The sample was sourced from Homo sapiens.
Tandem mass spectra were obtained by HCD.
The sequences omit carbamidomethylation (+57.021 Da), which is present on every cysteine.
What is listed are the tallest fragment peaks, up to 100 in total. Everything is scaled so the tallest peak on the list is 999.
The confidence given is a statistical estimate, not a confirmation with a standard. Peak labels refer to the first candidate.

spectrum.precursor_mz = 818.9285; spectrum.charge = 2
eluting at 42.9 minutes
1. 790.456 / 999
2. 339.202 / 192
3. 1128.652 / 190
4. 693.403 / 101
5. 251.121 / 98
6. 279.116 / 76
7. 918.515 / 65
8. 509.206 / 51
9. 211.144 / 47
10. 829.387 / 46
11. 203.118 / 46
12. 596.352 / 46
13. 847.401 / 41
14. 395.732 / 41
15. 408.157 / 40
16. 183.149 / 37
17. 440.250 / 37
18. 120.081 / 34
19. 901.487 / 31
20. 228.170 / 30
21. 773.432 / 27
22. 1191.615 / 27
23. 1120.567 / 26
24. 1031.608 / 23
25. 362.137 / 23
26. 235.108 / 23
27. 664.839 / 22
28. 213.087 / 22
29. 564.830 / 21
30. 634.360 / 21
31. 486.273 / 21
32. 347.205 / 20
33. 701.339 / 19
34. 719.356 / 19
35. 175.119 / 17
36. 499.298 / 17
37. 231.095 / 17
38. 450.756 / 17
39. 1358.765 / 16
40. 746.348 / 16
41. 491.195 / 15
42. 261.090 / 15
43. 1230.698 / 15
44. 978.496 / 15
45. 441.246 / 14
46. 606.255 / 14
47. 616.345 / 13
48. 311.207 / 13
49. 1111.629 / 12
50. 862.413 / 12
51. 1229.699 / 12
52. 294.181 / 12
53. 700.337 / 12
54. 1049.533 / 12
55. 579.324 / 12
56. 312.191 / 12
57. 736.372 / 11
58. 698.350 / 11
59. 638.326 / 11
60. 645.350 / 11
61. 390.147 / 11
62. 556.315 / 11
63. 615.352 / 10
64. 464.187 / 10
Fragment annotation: 175.119 y1, 499.298 y4, 596.352 y5, 693.403 y6, 790.456 y7, 395.732 y7++, 918.515 y8, 1031.608 y9, 1128.652 y10, 564.830 y10++, 1229.699 y11, 615.352 y11++, 279.116 b2, 408.157 b3, 509.206 b4, 606.255 b5, 847.401 b7, 579.324 y5-NH3, 773.432 y7-NH3, 901.487 y8-NH3, 1111.629 y10-NH3, 556.315 y10-NH3++, 390.147 b3-H2O, 491.195 b4-H2O, 701.339 b6-H2O, 829.387 b7-H2O, 251.121 a2, 183.149 int PL-CO, 211.144 int PL, 213.087 int ET-H2O, 231.095 int ET, 261.090 int ME, 294.181 int PPV, 312.191 int TPL, 339.202 int PLQ, 362.137 int MET, 440.250 int TPLQ, 616.345 int PPPPVQ, 120.081 F immonium, 1230.698 y11 13C
Rank 1: FMETPLQPPPPVQR (secure, 99%)
Modifications: none
Elemental formula: C75H117N19O20S
Precursor error: -1.1 ppm
Share of listed intensity explained: 85%
Protein: Golgi reassembly-stacking protein 1 (GORASP1, Q9BQQ3)
Location: 288-301
Measured neutral mass: 1635.842 Da
Residues the ladder does not order: F1-M2, P11-Q13